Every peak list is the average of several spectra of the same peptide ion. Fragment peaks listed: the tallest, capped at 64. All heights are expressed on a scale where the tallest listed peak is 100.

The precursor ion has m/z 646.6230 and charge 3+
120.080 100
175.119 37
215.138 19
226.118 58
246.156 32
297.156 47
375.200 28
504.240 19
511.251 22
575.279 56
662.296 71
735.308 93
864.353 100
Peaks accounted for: y1 +R (175.12), y2 +A (246.16), y3 +E (375.20), y4 +E (504.24), y5 +A (575.28), y6 +C[+57.0215] (735.31), y7 +E (864.35), internal PQ (226.12), internal PQA (297.16), internal PQAVD (511.25), imm F (120.08)
Candidate: SSEPQAVDFLEC[+57.0215]AEEAR
ID confidence: very likely, 90%
Runners-up: none
Modified residues: carbamidomethylation on C12
Source protein: Plasminogen activator inhibitor 2 (SERPINB2, P05120)
Position in protein: 150-166
Taxon: Homo sapiens
Residues whose order the peaks leave open: S1-L10

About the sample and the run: Sample source (organism): Homo sapiens. Note that fragmentation was by HCD.